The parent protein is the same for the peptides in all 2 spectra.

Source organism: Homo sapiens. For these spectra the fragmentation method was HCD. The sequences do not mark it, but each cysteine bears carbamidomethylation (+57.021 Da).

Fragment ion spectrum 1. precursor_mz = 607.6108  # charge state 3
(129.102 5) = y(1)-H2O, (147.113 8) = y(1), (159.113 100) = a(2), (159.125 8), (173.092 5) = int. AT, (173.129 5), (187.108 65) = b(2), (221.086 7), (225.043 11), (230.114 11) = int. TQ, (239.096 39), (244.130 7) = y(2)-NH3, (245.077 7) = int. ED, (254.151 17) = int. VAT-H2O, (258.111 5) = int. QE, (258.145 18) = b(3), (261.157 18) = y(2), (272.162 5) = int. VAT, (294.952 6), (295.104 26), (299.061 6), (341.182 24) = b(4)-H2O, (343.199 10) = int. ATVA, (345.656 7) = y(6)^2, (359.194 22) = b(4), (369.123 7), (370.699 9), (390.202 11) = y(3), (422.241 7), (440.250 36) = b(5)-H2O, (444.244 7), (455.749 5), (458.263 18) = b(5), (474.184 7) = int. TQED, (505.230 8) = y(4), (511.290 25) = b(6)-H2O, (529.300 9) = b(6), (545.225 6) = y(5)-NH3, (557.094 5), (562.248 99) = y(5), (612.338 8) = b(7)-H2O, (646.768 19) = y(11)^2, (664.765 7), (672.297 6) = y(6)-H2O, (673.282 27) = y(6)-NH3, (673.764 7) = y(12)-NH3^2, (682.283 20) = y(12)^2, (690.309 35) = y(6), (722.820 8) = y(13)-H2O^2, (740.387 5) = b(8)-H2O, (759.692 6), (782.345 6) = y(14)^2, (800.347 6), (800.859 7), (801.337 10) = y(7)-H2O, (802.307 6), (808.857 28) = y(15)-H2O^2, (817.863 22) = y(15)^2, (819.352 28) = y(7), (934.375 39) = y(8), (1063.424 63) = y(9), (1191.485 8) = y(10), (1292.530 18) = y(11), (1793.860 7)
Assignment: SVATVATQEDEQGDENK (confidence 0.99)

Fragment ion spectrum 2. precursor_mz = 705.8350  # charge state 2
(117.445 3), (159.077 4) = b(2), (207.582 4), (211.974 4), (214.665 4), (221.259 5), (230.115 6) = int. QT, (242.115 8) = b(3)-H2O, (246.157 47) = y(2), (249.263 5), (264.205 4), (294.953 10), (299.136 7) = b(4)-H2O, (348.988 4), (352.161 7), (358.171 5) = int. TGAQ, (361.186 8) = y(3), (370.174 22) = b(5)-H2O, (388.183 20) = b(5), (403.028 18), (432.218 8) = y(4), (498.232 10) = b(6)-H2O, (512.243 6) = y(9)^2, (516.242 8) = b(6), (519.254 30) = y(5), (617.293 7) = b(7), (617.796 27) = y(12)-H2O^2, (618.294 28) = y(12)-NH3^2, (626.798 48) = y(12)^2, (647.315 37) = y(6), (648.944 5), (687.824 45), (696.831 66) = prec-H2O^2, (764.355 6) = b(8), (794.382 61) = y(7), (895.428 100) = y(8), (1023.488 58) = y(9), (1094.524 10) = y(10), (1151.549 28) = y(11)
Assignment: ASTGAQTFQSADAR (confidence 0.99)

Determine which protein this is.
Sodium- and chloride-dependent glycine transporter 2 (SLC6A5, Q9Y345).

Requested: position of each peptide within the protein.
ASTGAQTFQSADAR (55-68), SVATVATQEDEQGDENK (173-189).

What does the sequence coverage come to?
Sequence coverage: 31/797 residues, 4%.